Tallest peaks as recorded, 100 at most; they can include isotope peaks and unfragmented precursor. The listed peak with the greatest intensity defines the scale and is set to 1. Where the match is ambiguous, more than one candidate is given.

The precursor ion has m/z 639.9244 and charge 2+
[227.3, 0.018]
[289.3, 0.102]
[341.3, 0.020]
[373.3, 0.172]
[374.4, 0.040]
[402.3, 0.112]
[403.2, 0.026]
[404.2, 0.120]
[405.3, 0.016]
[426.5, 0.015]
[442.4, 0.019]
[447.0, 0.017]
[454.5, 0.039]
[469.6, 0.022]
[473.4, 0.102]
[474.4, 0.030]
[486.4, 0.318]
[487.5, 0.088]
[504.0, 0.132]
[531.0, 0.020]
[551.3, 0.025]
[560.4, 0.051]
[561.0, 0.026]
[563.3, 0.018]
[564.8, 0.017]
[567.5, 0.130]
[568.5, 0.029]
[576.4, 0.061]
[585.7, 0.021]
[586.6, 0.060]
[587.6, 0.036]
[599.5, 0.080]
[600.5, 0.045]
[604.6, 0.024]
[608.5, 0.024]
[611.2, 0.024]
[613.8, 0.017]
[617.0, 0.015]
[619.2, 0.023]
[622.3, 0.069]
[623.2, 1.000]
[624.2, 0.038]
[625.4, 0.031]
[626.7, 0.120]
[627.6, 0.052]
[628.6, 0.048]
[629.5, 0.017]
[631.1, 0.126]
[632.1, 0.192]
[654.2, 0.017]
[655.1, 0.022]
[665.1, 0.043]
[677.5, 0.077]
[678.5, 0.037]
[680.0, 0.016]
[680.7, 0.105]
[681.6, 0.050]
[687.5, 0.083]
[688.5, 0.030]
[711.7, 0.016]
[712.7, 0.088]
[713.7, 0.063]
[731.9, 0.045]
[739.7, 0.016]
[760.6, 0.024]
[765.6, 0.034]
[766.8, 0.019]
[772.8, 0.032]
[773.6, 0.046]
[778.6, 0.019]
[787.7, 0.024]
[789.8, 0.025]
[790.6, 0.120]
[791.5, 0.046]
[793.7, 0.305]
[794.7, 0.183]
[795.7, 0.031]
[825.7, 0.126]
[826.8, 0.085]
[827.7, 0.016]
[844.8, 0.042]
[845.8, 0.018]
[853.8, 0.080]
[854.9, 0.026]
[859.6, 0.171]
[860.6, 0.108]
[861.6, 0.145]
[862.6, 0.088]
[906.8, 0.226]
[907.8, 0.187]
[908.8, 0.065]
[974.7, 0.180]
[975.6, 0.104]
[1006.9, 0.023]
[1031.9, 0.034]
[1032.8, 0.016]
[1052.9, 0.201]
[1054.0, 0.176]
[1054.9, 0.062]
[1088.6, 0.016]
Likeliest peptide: ILGGLLLLLPEK
Confidence: 99%
Competing matches: none found
Modifications: none | Measured neutral mass: 1277.834 Da | Residues the ladder does not order: P10-K12
What each peak is: b(4) at 341.3 | y(3) at 373.3 | y(3)+i at 374.4 | b(5) at 454.5 | y(4) at 486.4 | y(4)+i at 487.5 | b(6) at 567.5 | b(6)+i at 568.5 | y(5) at 599.5 | precursor-H2O(2+) at 631.1 | b(7) at 680.7 | b(7)+i at 681.6 | y(6) at 712.7 | b(8) at 793.7 | b(8)+i at 794.7 | y(7) at 825.7 | y(7)+i at 826.8 | b(9) at 906.8 | y(10) at 1052.9

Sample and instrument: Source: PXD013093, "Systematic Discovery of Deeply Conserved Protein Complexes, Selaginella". Derived from Selaginella moellendorffii. Sample conditions: run type: fraction series; material: green tissue; extract: native protein extract, size exclusion chromatography; fraction: SEC fraction 05. Peptides were generated by digestion with trypsin. Source instrument: Orbitrap Fusion Lumos. Expect fragment mass errors of up to 0.5 m/z.